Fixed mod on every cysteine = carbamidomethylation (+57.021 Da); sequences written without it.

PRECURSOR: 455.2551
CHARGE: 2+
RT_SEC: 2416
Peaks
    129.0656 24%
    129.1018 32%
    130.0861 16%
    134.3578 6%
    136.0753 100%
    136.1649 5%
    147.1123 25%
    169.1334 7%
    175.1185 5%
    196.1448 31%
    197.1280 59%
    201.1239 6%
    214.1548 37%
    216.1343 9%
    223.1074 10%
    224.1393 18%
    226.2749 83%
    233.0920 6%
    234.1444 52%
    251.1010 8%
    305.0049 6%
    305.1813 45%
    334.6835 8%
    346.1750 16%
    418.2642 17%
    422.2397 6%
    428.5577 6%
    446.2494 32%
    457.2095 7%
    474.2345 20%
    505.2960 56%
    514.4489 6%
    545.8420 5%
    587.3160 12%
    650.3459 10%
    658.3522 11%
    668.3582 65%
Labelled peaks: 129.10 -> y1-H2O; 130.09 -> y1-NH3; 136.08 -> imm(Y); 147.11 -> y1; 201.12 -> y4-NH3 2+; 214.15 -> a2; 216.13 -> y2-H2O; 223.11 -> int YS-CO; 224.14 -> b2-H2O; 233.09 -> int YS-H2O; 234.14 -> y2; 251.10 -> int YS; 305.18 -> y3; 334.68 -> y6 2+; 418.26 -> y4; 446.25 -> precursor-H2O 2+; 474.23 -> b4-H2O; 505.30 -> y5; 587.32 -> b5-H2O; 650.35 -> y6-H2O; 658.35 -> b6-H2O; 668.36 -> y6
Matches:
  QIYSIASK - very high
Mods: none
Theoretical neutral mass: 908.4967 Da
Cleavages seen: 6 of 7
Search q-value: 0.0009
Protein match: Eukaryotic translation initiation factor 3 subunit C (CHLRE_04g217550v5, A0A2K3DTD5)
Species: Chlamydomonas reinhardtii
Neutral mass: 908.496 Da

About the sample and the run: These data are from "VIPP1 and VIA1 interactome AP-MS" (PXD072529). The study covers Synechocystis sp. PCC 6803 and Chlamydomonas reinhardtii. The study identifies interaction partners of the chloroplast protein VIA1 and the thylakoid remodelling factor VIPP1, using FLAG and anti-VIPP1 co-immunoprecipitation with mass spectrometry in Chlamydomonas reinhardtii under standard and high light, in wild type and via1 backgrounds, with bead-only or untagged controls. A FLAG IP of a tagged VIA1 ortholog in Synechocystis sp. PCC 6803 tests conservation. Experimental condition: extract: co-immunoprecipitation eluate, in-gel trypsin digest. Cleaved with trypsin. Fragmentation method: HCD.